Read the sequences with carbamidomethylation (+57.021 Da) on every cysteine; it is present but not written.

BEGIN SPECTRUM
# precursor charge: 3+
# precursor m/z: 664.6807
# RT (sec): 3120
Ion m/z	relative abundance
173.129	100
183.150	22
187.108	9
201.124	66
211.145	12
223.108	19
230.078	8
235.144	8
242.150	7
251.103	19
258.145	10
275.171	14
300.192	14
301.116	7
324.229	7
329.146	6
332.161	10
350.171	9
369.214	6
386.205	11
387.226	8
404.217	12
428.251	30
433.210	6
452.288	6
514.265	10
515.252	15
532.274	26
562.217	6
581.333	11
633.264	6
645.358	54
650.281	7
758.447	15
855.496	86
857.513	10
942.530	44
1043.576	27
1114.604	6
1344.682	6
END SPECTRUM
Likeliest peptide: SLVSYVDNATSPILQEQK
Posterior probability: 0.99
Modifications: none
Formula: C87H142N22O31
Calculated monoisotopic mass: 1991.0211 Da
Bond coverage: 12 of 17
From protein: Uncharacterized protein (FUG_LOCUS356340, A0A2H3FGB4)
Residues: 189-206
Measured neutral mass: 1991.020 Da
Order taken from the database: S1-L2, Y5-N8, Q17-K18
Fragment matches: 275.171: y2 | 404.217: y3 | 532.274: y4 | 645.358: y5 | 758.447: y6 | 855.496: y7 | 428.251: y7(2+) | 942.530: y8 | 1043.576: y9 | 1114.604: y10 | 201.124: b2 | 300.192: b3 | 387.226: b4 | 258.145: y2-NH3 | 386.205: y3-H2O | 514.265: y4-H2O | 515.252: y4-NH3 | 369.214: b4-H2O | 173.129: a2 | 183.150: int. PI-CO | 187.108: int. VS | 211.145: int. PI | 223.108: int. SY-CO | 230.078: int. DN | 242.150: int. LQ | 251.103: int. SY | 301.116: int. DNA | 324.229: int. PIL | 329.146: int. VDN | 332.161: int. VSY-H2O | 350.171: int. VSY | 452.288: int. PILQ | 581.333: int. PILQE

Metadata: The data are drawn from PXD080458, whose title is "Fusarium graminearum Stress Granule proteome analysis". Source organism: Fusarium graminearum. The study characterises heat shock-induced stress granule-like structures in the wheat pathogen Fusarium graminearum, using purification followed by RNA-seq and proteomics. Proteins in the stress granule-enriched fraction were compared with whole-cell lysate under heat shock to find putative stress granule components, such as the mRNA export factor FgYra1. Experimental condition: extract: stress granule-enriched fraction. Protease used: trypsin. MS used: Q Exactive.